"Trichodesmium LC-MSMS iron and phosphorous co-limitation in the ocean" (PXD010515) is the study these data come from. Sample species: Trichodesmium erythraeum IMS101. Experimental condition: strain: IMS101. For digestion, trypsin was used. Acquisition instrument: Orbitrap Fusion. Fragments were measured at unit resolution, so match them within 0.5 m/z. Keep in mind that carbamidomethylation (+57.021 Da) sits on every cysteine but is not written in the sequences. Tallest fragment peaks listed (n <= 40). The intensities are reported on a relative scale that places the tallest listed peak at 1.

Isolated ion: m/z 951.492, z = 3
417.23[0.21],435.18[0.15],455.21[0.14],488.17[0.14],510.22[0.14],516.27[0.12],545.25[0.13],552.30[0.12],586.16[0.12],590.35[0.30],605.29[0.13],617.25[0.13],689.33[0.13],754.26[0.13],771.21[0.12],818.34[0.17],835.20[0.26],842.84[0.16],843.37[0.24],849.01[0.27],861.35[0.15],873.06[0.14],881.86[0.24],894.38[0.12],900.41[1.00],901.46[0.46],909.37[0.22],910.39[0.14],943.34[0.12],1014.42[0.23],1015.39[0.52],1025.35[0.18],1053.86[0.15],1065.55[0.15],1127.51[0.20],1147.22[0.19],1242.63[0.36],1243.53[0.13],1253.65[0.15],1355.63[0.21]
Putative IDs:
  VSFTVAM[+15.9949]YQLGGQVIDLNPNVTQVSR: probable, 90%
Modified residues: oxidation on M7 | Calculated monoisotopic mass: 2851.4538 Da | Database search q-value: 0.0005 | Source protein: Ornithine carbamoyltransferase (Tery_1323, Q116D0) | Protein positions: 56-81 | Neutral mass: 2851.454 Da | Order not fixed by the main ion series: V1-T4, V5-A6, M7-L10, G11-V14, P19-N20, T22-R26
Identified fragments:
417.23: b4-H2O
435.18: b4
516.27: b5-H2O
590.35: y5
605.29: b6
689.33: y6
849.01: y16(2+)
900.41: y8
901.46: y8+i
1014.42: y9
1015.39: a9
1025.35: b9-H2O or b19(2+)
1127.51: y10
1242.63: y11
1243.53: y11+i
1355.63: y12